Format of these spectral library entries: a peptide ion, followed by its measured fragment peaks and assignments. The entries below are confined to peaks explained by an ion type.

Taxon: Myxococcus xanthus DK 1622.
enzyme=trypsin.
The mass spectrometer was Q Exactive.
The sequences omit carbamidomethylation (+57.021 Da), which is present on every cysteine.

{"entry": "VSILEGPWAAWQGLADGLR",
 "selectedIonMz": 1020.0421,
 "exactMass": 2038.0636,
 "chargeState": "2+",
 "msms": [[143.118, 7, "int(GL-CO)"], [159.092, 14, "immonium W"], [169.097, 11, "b2-H2O"], [171.113, 12, "int(GL)"], [175.119, 42, "y1"], [183.113, 9, "int(SI-H2O)"], [199.180, 11, "int(IL-CO)"], [201.124, 12, "int(SI)"], [215.140, 9, "int(LE-CO)"], [227.174, 12, "int(IL)"], [243.133, 9, "int(LE)"], [282.181, 56, "b3-H2O"], [300.192, 14, "b3"], [345.225, 79, "y3"], [460.254, 47, "y4"], [531.288, 35, "y5"], [701.391, 43, "y7"], [829.448, 33, "y8"], [1015.532, 63, "y9"], [1086.562, 64, "y10"], [1157.610, 34, "y11"], [1440.746, 55, "y13"], [1497.757, 100, "y14"], [1626.801, 41, "y15"]]}
Estimated confidence: 0.99

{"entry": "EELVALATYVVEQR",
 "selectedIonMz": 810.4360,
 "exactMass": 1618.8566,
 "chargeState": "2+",
 "msms": [[136.076, 18, "immonium Y"], [157.133, 4, "int(AL-CO)"], [171.113, 10, "int(VA)"], [175.119, 26, "y1"], [185.129, 8, "int(AL)"], [185.165, 20, "int(LV-CO)"], [213.160, 16, "int(LV)"], [215.139, 4, "int(EL-CO)"], [231.097, 11, "a2"], [241.082, 11, "b2-H2O"], [243.134, 4, "int(EL)"], [259.092, 74, "b2"], [284.197, 13, "int(LVA)"], [303.178, 29, "y2"], [354.165, 34, "b3-H2O"], [372.177, 60, "b3"], [413.240, 7, "int(ELVA)"], [432.218, 11, "y3"], [453.235, 24, "b4-H2O"], [471.243, 8, "b4"], [524.272, 13, "b5-H2O"], [531.288, 16, "y4"], [542.280, 12, "b5"], [630.357, 24, "y5"], [793.419, 30, "y6"], [894.468, 69, "y7"], [947.497, 4, "y8-H2O"], [948.486, 4, "y8-NH3"], [965.506, 100, "y8"], [1078.589, 70, "y9"], [1131.612, 4, "y10-H2O"], [1149.627, 98, "y10"], [1248.700, 26, "y11"]]}
Estimated confidence: 0.99